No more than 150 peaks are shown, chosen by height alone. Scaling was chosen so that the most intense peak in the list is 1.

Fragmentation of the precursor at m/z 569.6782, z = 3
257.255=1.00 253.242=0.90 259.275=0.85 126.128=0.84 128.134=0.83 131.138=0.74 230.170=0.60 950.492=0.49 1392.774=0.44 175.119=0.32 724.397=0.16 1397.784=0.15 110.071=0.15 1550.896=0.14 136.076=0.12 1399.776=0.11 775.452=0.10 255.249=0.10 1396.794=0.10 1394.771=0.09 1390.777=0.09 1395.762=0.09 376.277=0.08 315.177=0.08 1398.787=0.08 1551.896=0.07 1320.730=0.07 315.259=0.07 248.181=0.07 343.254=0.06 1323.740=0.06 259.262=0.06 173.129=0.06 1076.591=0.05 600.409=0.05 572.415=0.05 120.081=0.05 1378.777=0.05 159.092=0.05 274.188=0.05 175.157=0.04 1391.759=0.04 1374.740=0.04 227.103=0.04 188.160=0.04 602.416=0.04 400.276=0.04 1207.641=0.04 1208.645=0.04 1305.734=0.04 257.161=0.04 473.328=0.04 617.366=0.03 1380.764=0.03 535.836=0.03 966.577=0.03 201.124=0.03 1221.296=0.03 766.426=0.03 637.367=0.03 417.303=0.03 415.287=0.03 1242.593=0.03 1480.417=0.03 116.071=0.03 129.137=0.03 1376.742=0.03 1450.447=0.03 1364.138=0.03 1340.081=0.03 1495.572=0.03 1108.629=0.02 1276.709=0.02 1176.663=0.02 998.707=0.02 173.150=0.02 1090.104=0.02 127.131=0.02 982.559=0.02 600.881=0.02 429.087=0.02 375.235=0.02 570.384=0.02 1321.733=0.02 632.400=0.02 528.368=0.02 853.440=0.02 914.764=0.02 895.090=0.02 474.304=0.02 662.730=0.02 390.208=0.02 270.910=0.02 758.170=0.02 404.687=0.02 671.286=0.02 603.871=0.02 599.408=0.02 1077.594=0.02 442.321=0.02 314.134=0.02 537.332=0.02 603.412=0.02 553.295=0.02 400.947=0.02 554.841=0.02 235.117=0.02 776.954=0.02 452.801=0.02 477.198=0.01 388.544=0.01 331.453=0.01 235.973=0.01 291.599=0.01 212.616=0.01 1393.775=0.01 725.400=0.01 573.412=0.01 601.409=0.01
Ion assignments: 175.119 [y1 +R] | 274.188 [y2 +V] | 375.235 [y3 +T] | 474.304 [y4 +V] | 637.367 [y5 +Y] | 724.397 [y6 +S] | 853.440 [y7 +E] | 950.492 [y8 +P] | 343.254 [b1 +[TMT6plex]-L] | 400.276 [b2 +G] | 535.836 [b6^2+] | 617.366 [b7^2+ +Y] | 257.161 [y2-NH3] | 315.259 [a1] | 136.076 [imm Y] | 230.170 [cleaved tag] | 126.128 [reporter] | 127.131 [reporter] | 128.134 [reporter] | 129.137 [reporter] | 131.138 [reporter] | 725.400 [y6 isotope]
Candidate peptides:
* [TMT6plex]-LGK[TMT6plex]PESYVTVR (near certain)
PTMs: a TMT 6/10/11-plex tag on the N-terminus and a TMT 6/10/11-plex tag on K3 | Theoretical neutral mass: 1706.0133 Da | Explained intensity: 40% | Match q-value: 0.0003 | Observed mass: 1706.013 Da | Residues the ladder does not order: none

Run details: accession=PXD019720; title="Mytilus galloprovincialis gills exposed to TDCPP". Origin (species): Mytilus galloprovincialis. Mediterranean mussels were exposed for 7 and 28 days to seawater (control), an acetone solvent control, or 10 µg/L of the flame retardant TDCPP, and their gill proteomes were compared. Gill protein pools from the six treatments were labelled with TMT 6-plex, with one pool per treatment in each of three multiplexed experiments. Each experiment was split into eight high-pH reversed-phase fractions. Sample conditions: run type: fraction series; material: gills; mixed conditions: control, solvent control (acetone) and TDCPP 10 µg/L at 7 and 28 days; extract: high pH reversed-phase peptide fraction; fraction: fraction 6. Digested with trypsin. The experiment used LTQ Orbitrap Elite as its mass spectrometer.